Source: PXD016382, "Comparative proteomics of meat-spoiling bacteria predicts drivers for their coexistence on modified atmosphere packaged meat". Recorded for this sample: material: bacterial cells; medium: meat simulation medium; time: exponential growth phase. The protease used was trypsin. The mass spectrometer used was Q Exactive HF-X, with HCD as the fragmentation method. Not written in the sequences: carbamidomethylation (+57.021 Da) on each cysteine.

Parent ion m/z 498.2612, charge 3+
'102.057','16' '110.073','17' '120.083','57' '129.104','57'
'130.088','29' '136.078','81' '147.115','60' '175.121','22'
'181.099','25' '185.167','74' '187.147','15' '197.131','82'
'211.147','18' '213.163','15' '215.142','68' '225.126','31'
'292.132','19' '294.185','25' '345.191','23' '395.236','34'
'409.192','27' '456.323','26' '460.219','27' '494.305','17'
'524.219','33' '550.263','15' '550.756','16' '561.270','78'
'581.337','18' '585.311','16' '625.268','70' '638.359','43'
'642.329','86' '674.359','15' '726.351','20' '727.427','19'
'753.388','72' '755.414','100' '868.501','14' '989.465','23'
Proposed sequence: GADRIELITDSM(+15.99)R
Reliability: very strong, 99%
Modified residues: oxidation on M12 | Bonds covered: 6 of 12 | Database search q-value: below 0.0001 | Protein match: N-acetylglucosamine-6-phosphate deacetylase (nagA, A0A2R7ZXS8) | Position in protein: 262-274
Ions assigned: Imm-E at 102.06; y_1 at 175.12; y_3-64 at 345.19; y_3 at 409.19; y_4-64 at 460.22; y_4 at 524.22; y_5-64 at 561.27; y_5 at 625.27; b_6 at 642.33; y_6-64 at 674.36; b_7 at 755.41; b_8 at 868.50